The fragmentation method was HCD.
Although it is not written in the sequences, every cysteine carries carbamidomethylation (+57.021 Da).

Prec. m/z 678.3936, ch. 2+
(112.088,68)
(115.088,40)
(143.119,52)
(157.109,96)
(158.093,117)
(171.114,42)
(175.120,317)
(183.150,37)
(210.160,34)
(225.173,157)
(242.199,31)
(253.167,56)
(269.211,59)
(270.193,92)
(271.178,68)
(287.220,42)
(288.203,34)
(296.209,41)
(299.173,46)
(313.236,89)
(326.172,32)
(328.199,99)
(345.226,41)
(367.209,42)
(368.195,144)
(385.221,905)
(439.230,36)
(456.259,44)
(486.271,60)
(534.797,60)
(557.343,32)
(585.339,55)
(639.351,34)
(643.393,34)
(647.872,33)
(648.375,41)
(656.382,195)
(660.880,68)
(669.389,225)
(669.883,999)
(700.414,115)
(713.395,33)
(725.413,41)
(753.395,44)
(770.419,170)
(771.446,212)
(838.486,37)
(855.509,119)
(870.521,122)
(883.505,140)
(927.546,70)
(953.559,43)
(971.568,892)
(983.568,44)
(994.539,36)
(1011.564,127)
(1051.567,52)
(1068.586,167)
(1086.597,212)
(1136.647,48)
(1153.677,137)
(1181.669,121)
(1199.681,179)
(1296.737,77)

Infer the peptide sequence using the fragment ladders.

For precursor m/z 678.3936 and charge 2+: neutral mass 1354.773 Da.

For the y series, read from the C-terminus and start from water plus a proton (19.018):
y1 175.120: +156.102 = R
y2 288.203: +113.083 = L/I
y3 345.226: +57.023 = G
y 643.393: +298.167 = a gap of unknown composition
y 700.414: +57.021 = G
y 771.446: +71.032 = A
y 870.521: +99.075 = V
y 971.568: +101.047 = T
y 1086.597: +115.029 = D
y 1199.681: +113.084 = L/I
Mass difference, last y ion to MH+: 156.10 = R

b ladder, read from the N-terminal end, beginning with a proton (1.007):
b2 270.193: +269.186 = tentatively L/I + R, order unknown
b3 385.221: +115.028 = D
b4 486.271: +101.050 = T
b5 585.339: +99.068 = V
b6 656.382: +71.043 = A
b7 713.395: +57.013 = G
b8 770.419: +57.024 = G
b9 883.505: +113.086 = L/I
b10 1011.564: +128.059 = Q
b11 1068.586: +57.022 = G
b12 1181.669: +113.083 = L/I
Beyond the last b ion, up to the whole peptide (MH+, less water): 156.10 = R

RLDTVAGGLQGLR matches; calculated mass 1354.768 Da. The mass differences alone cannot distinguish L from I.

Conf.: 0.99
Matched peaks: 175.120 y1+ +R | 288.203 y2+ +L | 345.226 y3+ +G | 643.393 y6+ +GLQ | 700.414 y7+ +G | 771.446 y8+ +A | 870.521 y9+ +V | 971.568 y10+ +T | 1086.597 y11+ +D | 1199.681 y12+ +L | 270.193 b2+ +RL | 385.221 b3+ +D | 486.271 b4+ +T | 585.339 b5+ +V | 656.382 b6+ +A | 713.395 b7+ +G | 770.419 b8+ +G | 883.505 b9+ +L | 1011.564 b10+ +Q | 1068.586 b11+ +G | 534.797 b11++ | 1181.669 b12+ +L | 157.109 y1-H2O+ | 158.093 y1-NH3+ | 271.178 y2-NH3+ | 328.199 y3-NH3+ | 456.259 y4-NH3+ | 953.559 y10-H2O+ | 253.167 b2-NH3+ | 367.209 b3-H2O+ | 368.195 b3-NH3+ | 639.351 b6-NH3+ | 753.395 b8-NH3+ | 994.539 b10-NH3+ | 1051.567 b11-NH3+ | 242.199 a2+ | 557.343 a5+ | 855.509 a9+ | 983.568 a10+ | 1153.677 a12+ | 669.389 precursor-H2O++ | 669.883 precursor-NH3++ | 143.119 int VA-CO | 171.114 int VA | 299.173 int GLQ | 112.088 Imm-R-NH3